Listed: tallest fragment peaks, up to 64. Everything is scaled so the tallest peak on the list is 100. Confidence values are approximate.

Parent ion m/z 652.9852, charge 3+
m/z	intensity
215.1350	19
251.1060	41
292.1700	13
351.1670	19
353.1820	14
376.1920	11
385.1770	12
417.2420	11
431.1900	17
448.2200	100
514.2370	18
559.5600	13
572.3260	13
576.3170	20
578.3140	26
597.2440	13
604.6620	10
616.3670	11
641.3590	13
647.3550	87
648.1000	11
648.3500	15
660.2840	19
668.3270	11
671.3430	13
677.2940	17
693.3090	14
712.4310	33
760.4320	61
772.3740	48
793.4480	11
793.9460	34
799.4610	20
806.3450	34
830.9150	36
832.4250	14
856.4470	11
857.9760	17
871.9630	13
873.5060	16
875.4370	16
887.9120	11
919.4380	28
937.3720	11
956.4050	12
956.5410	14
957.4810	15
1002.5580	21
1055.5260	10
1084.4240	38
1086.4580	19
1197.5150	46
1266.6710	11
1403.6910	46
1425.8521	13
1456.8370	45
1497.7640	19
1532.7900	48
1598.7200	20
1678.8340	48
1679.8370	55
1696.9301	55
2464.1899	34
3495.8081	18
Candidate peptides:
1. DYFGAHTYELLAKPGQF, 0.99
Mods: none; Mass error: -4.1 ppm; Share of listed intensity explained: 41%; Protein match: 6-phosphogluconate dehydrogenase, decarboxylating (PGD, P52209); Location: 448-464; Protein's organism: Homo sapiens; Measured neutral mass: 1955.934 Da; Specificity: one end was not made by the enzyme; Order taken from the database: D1-Y2, F3-H6, T7-Y8, Q16-F17
Matched peaks:
251.1060,a2
351.1670,y3
431.1900,y4-NH3
448.2200,y4
576.3170,y5
647.3550,y6
760.4320,y7
830.9150,y15-H2O++
832.4250,b15++
873.5060,y8
887.9120,b16-NH3++
937.3720,b8-H2O
1002.5580,y9
1084.4240,b9
1197.5150,b10
1266.6710,y11
1678.8340,y15
1679.8370,y15 13C

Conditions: This one is from Homo sapiens. Sample details: material: esophageal biopsy. Digestion of the proteins employed trypsin. Mass spectrometer used: timsTOF Pro 2.